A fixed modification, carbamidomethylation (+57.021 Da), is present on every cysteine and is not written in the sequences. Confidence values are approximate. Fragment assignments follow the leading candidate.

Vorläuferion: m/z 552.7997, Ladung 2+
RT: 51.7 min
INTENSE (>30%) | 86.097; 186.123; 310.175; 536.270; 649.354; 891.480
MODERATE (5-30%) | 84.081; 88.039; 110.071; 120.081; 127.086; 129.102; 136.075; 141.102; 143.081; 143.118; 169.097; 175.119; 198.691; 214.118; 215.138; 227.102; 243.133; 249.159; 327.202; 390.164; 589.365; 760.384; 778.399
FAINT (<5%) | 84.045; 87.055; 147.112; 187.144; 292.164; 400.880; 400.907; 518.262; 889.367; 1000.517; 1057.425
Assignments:
  84.05 imm. E-H2O
  84.08 imm. K-NH3
  86.10 imm. L/I
  87.06 a1
  129.10 y1-H2O
  136.08 imm. Y
  147.11 y1
  186.12 a2
  214.12 b2
  215.14 LE-CO internal
  227.10 PE internal
  243.13 LE internal
  292.16 y2-H2O
  310.18 y2
  327.20 b3
  390.16 PEY internal
  518.26 y4-H2O
  536.27 y4
  649.35 y5
  760.38 y6-H2O
  778.40 y6
  891.48 y7
Match: NVLELPEYK
Match confidence: 0.99
Other contenders: nothing close
Mods: none
Molecular formula: C51H81N11O16
Monoisotopic mass: 1103.5863 Da
Precursor mass error: -1.3 ppm
Backbone bonds with an ion: 6 of 8
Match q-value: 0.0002
Taxon: Schistosoma mansoni
Neutral mass: 1103.585 Da

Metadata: Origin (species): Schistosoma mansoni. Dissected worm fragments were sonicated, denatured with RapiGest, reduced, alkylated and trypsin-digested; 700 ng of peptides per run were separated over a 90 min gradient on a Q Exactive HF in positive mode with Top16 DDA. Recorded for this sample: material: esophageal fragment of adult worm; time: adult, 45 days after mouse infection. Proteolysis was carried out with trypsin. Analysis was carried out on Q Exactive HF.